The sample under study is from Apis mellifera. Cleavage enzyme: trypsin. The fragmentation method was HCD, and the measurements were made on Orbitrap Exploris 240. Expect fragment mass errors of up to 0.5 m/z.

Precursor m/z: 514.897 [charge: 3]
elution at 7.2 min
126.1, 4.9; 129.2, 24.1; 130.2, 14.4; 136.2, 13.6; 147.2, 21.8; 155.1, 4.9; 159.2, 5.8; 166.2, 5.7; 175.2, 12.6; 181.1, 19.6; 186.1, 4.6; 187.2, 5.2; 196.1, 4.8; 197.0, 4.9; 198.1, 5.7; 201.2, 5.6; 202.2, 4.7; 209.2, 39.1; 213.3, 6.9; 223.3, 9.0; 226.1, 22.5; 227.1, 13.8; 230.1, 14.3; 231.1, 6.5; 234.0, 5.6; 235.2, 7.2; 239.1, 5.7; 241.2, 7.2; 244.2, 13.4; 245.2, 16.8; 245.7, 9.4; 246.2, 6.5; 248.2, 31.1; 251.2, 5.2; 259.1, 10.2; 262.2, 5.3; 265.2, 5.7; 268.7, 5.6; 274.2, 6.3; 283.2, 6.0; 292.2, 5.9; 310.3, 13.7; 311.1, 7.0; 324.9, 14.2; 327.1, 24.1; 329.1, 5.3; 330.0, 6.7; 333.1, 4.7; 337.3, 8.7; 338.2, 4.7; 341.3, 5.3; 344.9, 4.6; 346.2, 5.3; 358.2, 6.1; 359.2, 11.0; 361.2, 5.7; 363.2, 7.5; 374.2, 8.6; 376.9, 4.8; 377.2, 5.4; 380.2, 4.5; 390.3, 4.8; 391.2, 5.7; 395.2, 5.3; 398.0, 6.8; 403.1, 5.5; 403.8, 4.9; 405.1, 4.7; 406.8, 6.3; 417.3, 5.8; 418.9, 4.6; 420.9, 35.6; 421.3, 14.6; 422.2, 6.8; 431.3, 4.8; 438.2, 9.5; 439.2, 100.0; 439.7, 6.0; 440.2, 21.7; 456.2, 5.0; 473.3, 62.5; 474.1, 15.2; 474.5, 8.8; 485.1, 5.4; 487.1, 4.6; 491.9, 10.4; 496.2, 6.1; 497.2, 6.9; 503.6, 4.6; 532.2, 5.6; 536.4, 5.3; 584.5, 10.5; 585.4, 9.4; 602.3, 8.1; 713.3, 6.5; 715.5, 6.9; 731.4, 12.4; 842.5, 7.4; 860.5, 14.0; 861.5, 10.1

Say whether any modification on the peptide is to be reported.
Yes. The peptide carries the following: oxidation on M6.

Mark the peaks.
ion	m/z
y1-H2O	129.2
y1	147.2
a2	181.1
b2	209.2
y2	248.2
b3-H2O	292.2
b3	310.3
y3-NH3	359.2
b4-H2O	421.3
b4	439.2
y4	473.3
y4 isotope	474.1
b10^2+	584.5
y5	602.3
y6	731.4
y7	860.5

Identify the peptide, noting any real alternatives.
* HATEPM(ox)EEEPQTK (99%)

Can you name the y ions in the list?
y1, y2, y4, y5, y6 and y7.

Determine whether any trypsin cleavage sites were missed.
Missed cleavages: none.

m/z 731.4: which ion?
m/z 731.4 corresponds to y6, i.e. the last 6 residues (EEPQTK), charge 1+.

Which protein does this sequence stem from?
Splicing factor 3A subunit 1 (409883, A0A7M7R684), residues 644 to 656.